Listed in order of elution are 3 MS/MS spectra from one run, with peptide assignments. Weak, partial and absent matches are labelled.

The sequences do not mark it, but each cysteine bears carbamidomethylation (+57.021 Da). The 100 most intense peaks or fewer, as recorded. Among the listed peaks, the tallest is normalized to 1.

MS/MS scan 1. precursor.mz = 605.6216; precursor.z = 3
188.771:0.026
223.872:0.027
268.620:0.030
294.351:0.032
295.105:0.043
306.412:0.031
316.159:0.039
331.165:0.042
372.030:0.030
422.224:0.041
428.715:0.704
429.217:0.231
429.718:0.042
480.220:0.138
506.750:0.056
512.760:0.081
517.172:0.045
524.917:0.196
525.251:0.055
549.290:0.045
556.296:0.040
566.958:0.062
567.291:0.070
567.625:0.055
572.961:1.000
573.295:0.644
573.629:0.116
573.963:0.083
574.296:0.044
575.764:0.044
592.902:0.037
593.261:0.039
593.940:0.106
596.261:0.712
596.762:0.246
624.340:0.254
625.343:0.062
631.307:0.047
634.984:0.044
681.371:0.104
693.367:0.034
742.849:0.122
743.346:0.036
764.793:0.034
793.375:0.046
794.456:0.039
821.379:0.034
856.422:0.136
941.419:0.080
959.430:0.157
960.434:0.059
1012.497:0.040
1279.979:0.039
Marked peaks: y5++ (316.159), b3 (331.165), y7++ (428.715), y7++ isotope (429.217), y7++ 2nd isotope (429.718), y9++ (512.760), precursor-H3PO4+++ (572.961), precursor-H3PO4+++ isotope (573.295), precursor-H3PO4+++ 2nd isotope (573.629), precursor-H3PO4+++ 3rd isotope (573.963), y10++ (596.261), y10++ isotope (596.762), b6 (624.340), b6 isotope (625.343), y5 (631.307), b7-H3PO4 (693.367), y13++ (742.849), y13++ isotope (743.346), y14++ (793.375), y7 (856.422), b9-H2O (941.419), b9 (959.430), b9 isotope (960.434)
Top hit: TQTPPVS(+79.97)PAPQPTEER (highly likely)
Chemical formula: C74H120N21O30P; Precursor mass error: +10.0 ppm; Cleavages seen: 6 of 15; Measured neutral mass: 1813.843 Da

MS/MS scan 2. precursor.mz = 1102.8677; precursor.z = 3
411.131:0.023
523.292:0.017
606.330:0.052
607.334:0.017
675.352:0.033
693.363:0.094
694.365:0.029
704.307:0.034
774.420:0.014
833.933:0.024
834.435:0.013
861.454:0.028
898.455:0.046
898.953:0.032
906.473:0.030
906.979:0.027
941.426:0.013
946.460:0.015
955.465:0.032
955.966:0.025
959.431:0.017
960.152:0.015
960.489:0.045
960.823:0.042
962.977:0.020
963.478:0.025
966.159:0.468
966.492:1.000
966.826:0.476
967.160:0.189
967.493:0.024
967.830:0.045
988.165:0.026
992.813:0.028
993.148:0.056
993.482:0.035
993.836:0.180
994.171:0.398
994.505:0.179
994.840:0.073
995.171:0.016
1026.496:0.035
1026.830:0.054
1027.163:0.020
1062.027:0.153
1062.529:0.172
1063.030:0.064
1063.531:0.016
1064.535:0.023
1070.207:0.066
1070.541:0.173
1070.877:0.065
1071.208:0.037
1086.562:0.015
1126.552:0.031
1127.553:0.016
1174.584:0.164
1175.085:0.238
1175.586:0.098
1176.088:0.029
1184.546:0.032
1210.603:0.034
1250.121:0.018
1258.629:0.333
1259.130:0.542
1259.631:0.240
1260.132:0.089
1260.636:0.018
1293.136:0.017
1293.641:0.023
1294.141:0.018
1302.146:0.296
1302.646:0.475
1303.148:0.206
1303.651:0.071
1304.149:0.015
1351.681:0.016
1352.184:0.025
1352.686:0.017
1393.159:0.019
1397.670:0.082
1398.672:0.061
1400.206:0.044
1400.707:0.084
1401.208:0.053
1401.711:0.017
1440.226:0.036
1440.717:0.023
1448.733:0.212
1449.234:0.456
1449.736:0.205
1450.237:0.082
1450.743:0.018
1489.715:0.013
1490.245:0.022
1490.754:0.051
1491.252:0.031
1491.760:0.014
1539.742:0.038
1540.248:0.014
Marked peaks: b3 (411.131), y5 (523.292), b6-H3PO4 (606.330), b6-H3PO4 isotope (607.334), b7-H3PO4 (693.363), b7-H3PO4 isotope (694.365), b6 (704.307), y15++ (833.933), y15++ isotope (834.435), b9-H3PO4 (861.454), y16++ (898.455), y16++ isotope (898.953), b17-H3PO4++ (906.473), b17-H3PO4++ isotope (906.979), b9-H2O (941.426), b17-H2O++ (946.460), b17++ (955.465), b17++ isotope (955.966), b9 (959.431), y17++ (962.977), y17++ isotope (963.478), y27+++ (966.159), y27+++ isotope (966.492), y27+++ 2nd isotope (966.826), y27+++ 3rd isotope (967.160), y28+++ (1026.496), y28+++ isotope (1026.830), y28+++ 2nd isotope (1027.163), y19++ (1062.027), y19++ isotope (1062.529), y19++ 2nd isotope (1063.030), y19++ 3rd isotope (1063.531), precursor-H3PO4+++ (1070.207), precursor-H3PO4+++ isotope (1070.541), precursor-H3PO4+++ 2nd isotope (1070.877), precursor-H3PO4+++ 3rd isotope (1071.208), b11-H3PO4 (1086.562), y10 (1126.552), y10 isotope (1127.553), y21++ (1174.584), y21++ isotope (1175.085), y21++ 2nd isotope (1175.586), y21++ 3rd isotope (1176.088), b11 (1184.546), y23-NH3++ (1250.121), y23++ (1258.629), y23++ isotope (1259.130), y23++ 2nd isotope (1259.631), y23++ 3rd isotope (1260.132), y24-H2O++ (1293.136), y24-H2O++ isotope (1293.641), y24-H2O++ 2nd isotope (1294.141), y24++ (1302.146), y24++ isotope (1302.646), y24++ 2nd isotope (1303.148), y24++ 3rd isotope (1303.651), y25++ (1351.681), y25++ isotope (1352.184), y25++ 2nd isotope (1352.686), y13 (1397.670), y13 isotope (1398.672), y26++ (1400.206), y26++ isotope (1400.707), y26++ 2nd isotope (1401.208), y26++ 3rd isotope (1401.711), y27-NH3++ (1440.226), y27-NH3++ isotope (1440.717), y27++ (1448.733), y27++ isotope (1449.234), y27++ 2nd isotope (1449.736), y27++ 3rd isotope (1450.237), y28-H3PO4++ (1490.245), y28-H3PO4++ isotope (1490.754), y28-H3PO4++ 2nd isotope (1491.252), y28-H3PO4++ 3rd isotope (1491.760)
Top hit: TQT(+79.97)PPVSPAPQPTEERLPSSPVYEDAASFK (more likely than not); or T(+79.97)QTPPVSPAPQPTEERLPSSPVYEDAASFK (less likely)
The fragments leave the site open.
Measured neutral mass: 3305.581 Da

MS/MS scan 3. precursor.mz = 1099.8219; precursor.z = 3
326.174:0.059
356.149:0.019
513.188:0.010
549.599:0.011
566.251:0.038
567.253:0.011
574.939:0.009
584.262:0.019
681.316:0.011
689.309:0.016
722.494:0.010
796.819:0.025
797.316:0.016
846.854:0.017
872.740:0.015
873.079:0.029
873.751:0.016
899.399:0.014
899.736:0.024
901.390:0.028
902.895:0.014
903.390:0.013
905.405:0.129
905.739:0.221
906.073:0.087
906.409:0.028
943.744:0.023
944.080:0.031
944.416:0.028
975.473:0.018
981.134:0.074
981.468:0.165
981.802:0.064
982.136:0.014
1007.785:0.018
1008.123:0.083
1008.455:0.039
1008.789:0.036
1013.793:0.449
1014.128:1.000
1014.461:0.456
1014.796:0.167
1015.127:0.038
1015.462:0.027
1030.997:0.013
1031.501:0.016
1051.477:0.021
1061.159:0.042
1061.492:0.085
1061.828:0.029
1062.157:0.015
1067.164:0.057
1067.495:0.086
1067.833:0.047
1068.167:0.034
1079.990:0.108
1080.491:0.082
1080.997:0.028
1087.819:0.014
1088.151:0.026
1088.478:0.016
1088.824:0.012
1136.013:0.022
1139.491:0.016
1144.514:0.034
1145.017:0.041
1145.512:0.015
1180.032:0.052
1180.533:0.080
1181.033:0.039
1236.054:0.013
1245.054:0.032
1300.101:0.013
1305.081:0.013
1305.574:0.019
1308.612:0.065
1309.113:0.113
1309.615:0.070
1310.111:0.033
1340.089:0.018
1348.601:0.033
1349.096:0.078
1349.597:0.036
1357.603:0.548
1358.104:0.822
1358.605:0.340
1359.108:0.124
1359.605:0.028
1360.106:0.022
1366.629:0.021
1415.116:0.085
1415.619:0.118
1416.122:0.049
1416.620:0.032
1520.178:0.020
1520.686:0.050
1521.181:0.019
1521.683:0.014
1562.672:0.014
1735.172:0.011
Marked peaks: internal PLD (326.174), b3 (356.149), b5-H2O (566.251), b5-H2O isotope (567.253), b5 (584.262), b6 (681.316), y5 (689.309), y13++ (796.819), y13++ isotope (797.316), y7 (901.390), y15++ (902.895), y15++ isotope (903.390), y27+++ (1013.793), y27+++ isotope (1014.128), y27+++ 2nd isotope (1014.461), y27+++ 3rd isotope (1014.796), y19-H3PO4++ (1030.997), y19-H3PO4++ isotope (1031.501), y18++ (1051.477), precursor-H3PO4+++ (1067.164), precursor-H3PO4+++ isotope (1067.495), precursor-H3PO4+++ 2nd isotope (1067.833), precursor-H3PO4+++ 3rd isotope (1068.167), y19++ (1079.990), y19++ isotope (1080.491), y19++ 2nd isotope (1080.997), b10 (1139.491), y20++ (1144.514), y20++ isotope (1145.017), y20++ 2nd isotope (1145.512), y21++ (1180.032), y21++ isotope (1180.533), y21++ 2nd isotope (1181.033), b24++ (1305.081), b24++ isotope (1305.574), y24-H3PO4++ (1308.612), y24-H3PO4++ isotope (1309.113), y24-H3PO4++ 2nd isotope (1309.615), y24-H3PO4++ 3rd isotope (1310.111), y24-H2O++ (1348.601), y24-NH3++ (1349.096), y24-NH3++ isotope (1349.597), y24++ (1357.603), y24++ isotope (1358.104), y24++ 2nd isotope (1358.605), y24++ 3rd isotope (1359.108), y25++ (1415.116), y25++ isotope (1415.619), y25++ 2nd isotope (1416.122), y25++ 3rd isotope (1416.620), y27++ (1520.178), y27++ isotope (1520.686), y27++ 2nd isotope (1521.181), y27++ 3rd isotope (1521.683)
Top hit: EEPLDPEEAEGPLSLVTTANHS(+79.97)PDFDHDR (more likely than not); or EEPLDPEEAEGPLSLVT(+79.97)TANHSPDFDHDR (less likely); or EEPLDPEEAEGPLSLVTT(+79.97)ANHSPDFDHDR (less likely)
The fragments leave the site open.
Measured neutral mass: 3296.444 Da

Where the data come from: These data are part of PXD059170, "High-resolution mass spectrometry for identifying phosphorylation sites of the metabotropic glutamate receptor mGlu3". Sample: Homo sapiens. Purified complex denatured in urea, reduced, alkylated, Trypsin/Lys-C digested (EasyPep kit), Fe-NTA phosphopeptide enrichment; nanoLC C18 reverse phase on Orbitrap Fusion, CID fragmentation, data-dependent acquisition. Sample details: strain: HEK293F; material: purified mGlu3-beta-arrestin1-scFv30 protein complex; genotype: co-expression of FLAG-mGlu3, beta-arrestin1-scFv30 and GRK2; medium: SMM293-TII expression medium; time: 48 h post-transfection; extract: Fe-NTA phosphopeptide enrichment of tryptic digest. Digestion: trypsin. Mass spectrometer Orbitrap Fusion, fragmentation CID.